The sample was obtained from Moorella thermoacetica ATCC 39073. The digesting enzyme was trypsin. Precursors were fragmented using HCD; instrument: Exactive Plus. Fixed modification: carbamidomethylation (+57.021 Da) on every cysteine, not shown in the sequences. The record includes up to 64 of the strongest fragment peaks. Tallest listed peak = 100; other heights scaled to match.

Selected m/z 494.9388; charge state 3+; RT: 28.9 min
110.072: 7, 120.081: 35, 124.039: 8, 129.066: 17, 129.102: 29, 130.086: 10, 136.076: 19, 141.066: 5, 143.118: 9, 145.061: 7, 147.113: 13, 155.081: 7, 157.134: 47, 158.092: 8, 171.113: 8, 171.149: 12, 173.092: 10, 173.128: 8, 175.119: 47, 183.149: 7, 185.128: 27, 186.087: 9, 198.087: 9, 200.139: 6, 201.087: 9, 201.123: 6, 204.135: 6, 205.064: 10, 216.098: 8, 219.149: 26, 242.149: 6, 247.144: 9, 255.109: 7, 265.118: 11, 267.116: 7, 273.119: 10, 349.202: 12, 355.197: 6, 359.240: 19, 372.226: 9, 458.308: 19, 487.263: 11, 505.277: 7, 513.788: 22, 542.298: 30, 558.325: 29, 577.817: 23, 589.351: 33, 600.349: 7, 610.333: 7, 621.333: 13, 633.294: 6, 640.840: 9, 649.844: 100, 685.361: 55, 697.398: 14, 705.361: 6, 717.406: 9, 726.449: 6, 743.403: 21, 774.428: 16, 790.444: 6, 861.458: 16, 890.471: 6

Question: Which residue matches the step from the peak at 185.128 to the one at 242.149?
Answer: A difference of 57.021 is observed; it matches glycine (G), residue mass 57.021.

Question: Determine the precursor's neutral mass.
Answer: Neutral mass: 1481.795 Da; formula: (m/z − 1.00728) × 3.

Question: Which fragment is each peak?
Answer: 175.119 [y1 +R]; 372.226 [y6^2+]; 513.788 [y9^2+ +PGE]; 542.298 [y10^2+ +G]; 577.817 [y11^2+ +A]; 621.333 [y12^2+ +S]; 649.844 [y13^2+ +G]; 685.361 [y14^2+ +A]; 185.128 [b2 +LA]; 242.149 [b3 +G]; 158.092 [y1-NH3]; 505.277 [y9-NH3^2+]; 640.840 [y13-H2O^2+]; 157.134 [a2]; 129.066 [int AG]; 145.061 [int GS]; 155.081 [int GP]; 173.092 [int EA-CO]; 198.087 [int AGS-H2O]; 201.087 [int EA]; 216.098 [int AGS]; 273.119 [int GSAG]

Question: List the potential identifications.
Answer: LAGSAGPGEAEVIRR (0.99)

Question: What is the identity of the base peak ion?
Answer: That's y13^2+ at m/z 649.844, in other words the last 13 residues (GSAGPGEAEVIRR), charge 2+.

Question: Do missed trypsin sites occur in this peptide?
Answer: 1, on the C-terminal side of R14.

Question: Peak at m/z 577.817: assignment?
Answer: Peak m/z 577.817 -> y11^2+: the last 11 residues (AGPGEAEVIRR), charge 2+.